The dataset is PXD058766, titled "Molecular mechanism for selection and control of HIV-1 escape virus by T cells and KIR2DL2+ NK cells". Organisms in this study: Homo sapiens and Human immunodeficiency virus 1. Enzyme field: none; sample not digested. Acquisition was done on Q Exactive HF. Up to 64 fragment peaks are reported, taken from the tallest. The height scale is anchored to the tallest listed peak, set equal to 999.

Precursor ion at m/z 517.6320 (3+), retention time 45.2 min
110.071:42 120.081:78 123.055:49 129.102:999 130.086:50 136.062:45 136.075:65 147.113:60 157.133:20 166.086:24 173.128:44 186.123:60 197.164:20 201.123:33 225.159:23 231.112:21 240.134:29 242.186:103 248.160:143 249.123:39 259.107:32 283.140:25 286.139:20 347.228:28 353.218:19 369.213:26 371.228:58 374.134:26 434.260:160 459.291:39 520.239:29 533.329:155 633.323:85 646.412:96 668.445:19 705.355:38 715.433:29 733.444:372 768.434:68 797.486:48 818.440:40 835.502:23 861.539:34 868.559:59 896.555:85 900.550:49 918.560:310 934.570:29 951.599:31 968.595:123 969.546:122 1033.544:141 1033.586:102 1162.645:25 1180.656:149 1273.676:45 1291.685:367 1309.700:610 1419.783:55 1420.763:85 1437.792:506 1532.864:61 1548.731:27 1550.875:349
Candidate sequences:
* LKEFDGKSLVSVTK	99%
Mods: none
Elemental formula: C70H119N17O22
Theoretical neutral mass: 1549.8716 Da
Mass error: +1.7 ppm
Intensity explained: 79%
Cleavages seen: 13 of 13
Precursor neutral mass: 1549.874 Da
Residues the ladder does not order: none
Interpreted peaks: y1-H2O (129.102) | y12 (1309.700) | y13 (1437.792) | y7 (733.444) | y12-H2O (1291.685) | precursor (1550.875) | y9 (918.560) | y4 (434.260) | y5 (533.329) | y11 (1180.656) | y2 (248.160) | b2 (242.186) | y10 (1033.586) | y6 (646.412) | b5 (633.323) | y13-NH3 (1420.763) | imm(F) (120.081) | internal GK (186.123) | y1 (147.113) | b3 (371.228) | y13-H2O (1419.783) | y1-NH3 (130.086) | y9-H2O (900.550) | internal SL-CO (173.128) | b7 (818.440) | y8 (861.539) | internal SL (201.123) | y7-H2O (715.433) | internal KEFD (520.239) | y3 (347.228) | y11-H2O (1162.645) | b2-NH3 (225.159) | b3-H2O (353.218)